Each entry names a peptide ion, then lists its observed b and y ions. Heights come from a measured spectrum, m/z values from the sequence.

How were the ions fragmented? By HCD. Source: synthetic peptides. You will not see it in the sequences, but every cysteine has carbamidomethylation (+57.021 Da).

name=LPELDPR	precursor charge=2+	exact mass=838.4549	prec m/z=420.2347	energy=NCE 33
# Product m/z,Relative,ion
175.119,14,y(1)
211.144,3,b(2)
272.172,100,y(2)
340.187,7,b(3)
363.693,2,y(6)^2
387.199,1,y(3)
500.283,2,y(4)
568.298,2,b(5)
629.325,6,y(5)
726.378,4,y(6)

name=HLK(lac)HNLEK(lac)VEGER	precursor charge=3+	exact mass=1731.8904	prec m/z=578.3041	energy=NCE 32
# Product m/z,Relative,ion
175.119,64,y(1)
181.095,2,y(3)^2
251.150,8,b(2)
294.666,20,b(4)^2
304.162,4,y(2)
351.688,100,b(5)^2
361.183,27,y(3)
395.209,16,y(6)^2
408.230,22,b(6)^2
451.266,6,b(3)
472.751,16,b(7)^2
490.226,56,y(4)
516.272,5,y(8)^2
572.809,21,b(8)^2
573.293,38,y(9)^2
588.325,13,b(4)
589.294,55,y(5)
641.823,2,y(10)^2
686.865,1,b(10)^2
702.368,16,b(5)
715.375,6,b(11)^2
741.881,3,y(11)^2
789.410,43,y(6)
798.423,7,y(12)^2
815.452,5,b(6)
918.453,40,y(7)
944.495,12,b(7)
1031.537,8,y(8)
1144.611,1,b(8)
1145.580,6,y(9)

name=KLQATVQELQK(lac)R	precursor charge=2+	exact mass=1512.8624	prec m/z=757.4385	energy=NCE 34
# Product m/z,Relative,ion
175.119,22,y(1)
242.186,11,b(2)
370.245,15,b(3)
375.235,9,y(2)
437.243,1,y(6)^2
441.282,10,b(4)
486.777,1,y(7)^2
503.294,13,y(3)
542.330,6,b(5)
616.378,24,y(4)
636.849,2,y(10)^2
641.398,6,b(6)
745.420,29,y(5)
769.457,3,b(7)
873.479,68,y(6)
898.499,4,b(8)
972.547,54,y(7)
1011.583,3,b(9)
1073.595,82,y(8)
1139.642,3,b(10)
1144.632,100,y(9)
1272.691,78,y(10)
1339.758,2,b(11)
1385.775,45,y(11)

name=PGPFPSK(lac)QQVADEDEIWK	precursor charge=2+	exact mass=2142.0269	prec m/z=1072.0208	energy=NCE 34
# Product m/z,Relative,ion
147.113,43,y(1)
155.081,56,b(2)
252.134,32,b(3)
333.192,100,y(2)
399.203,24,b(4)
446.276,19,y(3)
575.319,17,y(4)
1005.452,19,y(8)
1039.521,18,b(9)
1138.589,22,b(10)
1232.579,17,y(10)

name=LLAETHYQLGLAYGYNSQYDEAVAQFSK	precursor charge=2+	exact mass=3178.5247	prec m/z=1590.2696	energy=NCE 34
# Product m/z,Relative,ion
147.113,8,y(1)
227.175,13,b(2)
234.145,24,y(2)
381.213,52,y(3)
509.272,36,y(4)
580.309,100,y(5)
665.362,61,b(6)
679.377,28,y(6)
750.414,30,y(7)
828.425,62,b(7)
879.457,12,y(8)
956.484,68,b(8)
994.484,16,y(9)
1069.568,40,b(9)
1126.589,35,b(10)
1157.547,13,y(10)
1239.673,31,b(11)
1310.710,33,b(12)
1473.774,10,b(13)
1486.681,20,y(13)

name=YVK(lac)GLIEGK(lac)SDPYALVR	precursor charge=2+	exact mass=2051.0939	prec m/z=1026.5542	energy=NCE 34
# Product m/z,Relative,ion
175.119,40,y(1)
263.139,3,b(2)
274.187,4,y(2)
387.271,4,y(3)
458.309,4,y(4)
463.255,10,b(3)
520.277,6,b(4)
633.361,4,b(5)
718.425,100,y(6)
920.484,7,y(8)
1120.600,5,y(9)
1177.621,25,y(10)
1306.664,27,y(11)
1419.748,21,y(12)
1589.853,11,y(14)

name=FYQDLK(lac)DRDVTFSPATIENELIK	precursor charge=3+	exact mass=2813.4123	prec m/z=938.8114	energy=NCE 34
# Product m/z,Relative,ion
147.113,47,y(1)
187.144,6,y(3)^2
260.197,20,y(2)
311.139,32,b(2)
373.281,16,y(3)
439.198,13,b(3)
480.274,4,y(8)^2
502.324,8,y(4)
554.225,12,b(4)
564.319,26,y(10)^2
616.366,27,y(5)
627.293,15,b(9)^2
667.309,5,b(5)
727.352,7,b(11)^2
745.409,38,y(6)
858.493,41,y(7)
867.425,5,b(6)
959.541,49,y(8)
1030.578,37,y(9)
1127.631,100,y(10)
1138.553,9,b(8)
1188.618,11,y(20)^2
1214.663,39,y(11)
1221.577,21,b(20)^2
1252.648,9,y(21)^2
1334.661,12,b(22)^2
1352.648,11,b(10)
1361.731,9,y(12)
1453.696,19,b(11)
1462.779,11,y(13)
1600.764,12,b(12)
1687.796,17,b(13)

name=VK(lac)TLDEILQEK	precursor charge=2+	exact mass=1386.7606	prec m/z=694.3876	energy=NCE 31
# Product m/z,Relative,ion
147.113,32,y(1)
276.155,16,y(2)
300.192,72,b(2)
401.239,29,b(3)
404.214,16,y(3)
492.784,1,b(8)^2
517.298,31,y(4)
629.350,1,b(5)
630.382,15,y(5)
644.853,10,y(10)^2
758.393,7,b(6)
759.425,18,y(6)
871.477,5,b(7)
874.452,32,y(7)
984.561,1,b(8)
987.536,33,y(8)
1088.583,100,y(9)
1288.699,5,y(10)

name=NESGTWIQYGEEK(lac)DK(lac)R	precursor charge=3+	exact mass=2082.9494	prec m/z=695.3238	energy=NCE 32
# Product m/z,Relative,ion
175.119,99,y(1)
244.093,52,b(2)
331.125,14,b(3)
345.693,2,y(4)^2
375.235,97,y(2)
410.214,8,y(5)^2
489.194,13,b(5)
490.262,71,y(3)
503.246,5,y(7)^2
584.778,17,y(8)^2
675.273,49,b(6)
690.378,38,y(4)
788.357,14,b(7)
798.389,20,y(11)^2
819.421,43,y(5)
916.416,4,b(8)
920.939,12,y(14)^2
948.463,22,y(6)
985.461,1,y(15)^2
1005.485,100,y(7)
1136.501,1,b(10)
1168.548,60,y(8)
1296.607,23,y(9)